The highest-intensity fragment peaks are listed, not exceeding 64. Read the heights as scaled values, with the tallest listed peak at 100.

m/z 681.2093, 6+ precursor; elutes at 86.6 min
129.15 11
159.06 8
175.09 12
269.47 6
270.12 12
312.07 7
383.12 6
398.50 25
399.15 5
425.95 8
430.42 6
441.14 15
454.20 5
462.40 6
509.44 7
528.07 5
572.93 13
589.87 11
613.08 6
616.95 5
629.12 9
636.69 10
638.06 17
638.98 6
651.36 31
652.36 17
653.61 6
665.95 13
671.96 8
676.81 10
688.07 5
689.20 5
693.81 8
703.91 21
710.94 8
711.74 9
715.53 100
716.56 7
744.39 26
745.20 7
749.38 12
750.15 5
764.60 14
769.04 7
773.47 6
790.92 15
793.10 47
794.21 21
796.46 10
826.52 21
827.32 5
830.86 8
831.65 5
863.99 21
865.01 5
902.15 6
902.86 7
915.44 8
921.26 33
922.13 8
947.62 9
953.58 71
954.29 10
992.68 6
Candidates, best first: {"KPASGPLLC(+57.02)SVDPGDLVMHLGRPVLVVPPGLDHLDVRR": "strong"}
Modifications: carbamidomethylation on C9
Precursor mass error: +1.0 ppm
Bonds covered: 12 of 37
Stretches of unproven order: K1-G5, C9-D12, G14-V17, H19-V27, P28-D32, H33-D35, V36-R37
Labelled peaks:
129.15 11 ?
159.06 8 ?
175.09 12 y1
269.47 6 ?
270.12 12 b6++
312.07 7 ?
383.12 6 ?
398.50 25 y6++
399.15 5 ?
425.95 8 ?
430.42 6 y3
441.14 15 b5
454.20 5 ?
462.40 6 ?
509.44 7 ?
528.07 5 ?
572.93 13 ?
589.87 11 ?
613.08 6 ?
616.95 5 ?
629.12 9 ?
636.69 10 ?
638.06 17 y11++
638.98 6 ?
651.36 31 b7
652.36 17 b7 13C
653.61 6 ?
665.95 13 ?
671.96 8 ?
676.81 10 ?
688.07 5 ?
689.20 5 ?
693.81 8 ?
703.91 21 ?
710.94 8 ?
711.74 9 ?
715.53 100 ?
716.56 7 ?
744.39 26 ?
745.20 7 ?
749.38 12 y20+++
750.15 5 ?
764.60 14 b8
769.04 7 ?
773.47 6 ?
790.92 15 ?
793.10 47 y21+++
794.21 21 ?
796.46 10 ?
826.52 21 ?
827.32 5 ?
830.86 8 ?
831.65 5 ?
863.99 21 ?
865.01 5 ?
902.15 6 ?
902.86 7 ?
915.44 8 ?
921.26 33 y25+++
922.13 8 ?
947.62 9 ?
953.58 71 y26+++
954.29 10 ?
992.68 6 ?

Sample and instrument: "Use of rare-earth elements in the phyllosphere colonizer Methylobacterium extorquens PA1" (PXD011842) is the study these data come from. Sample species: Methylorubrum extorquens PA1. The sample: strain: PA1; material: bacterial cells; setting: in planta (Arabidopsis thaliana phyllosphere). Proteolysis was carried out with trypsin. Data were collected with HCD fragmentation on Orbitrap Fusion. Low-resolution MS/MS; allow 0.5 m/z on fragment masses.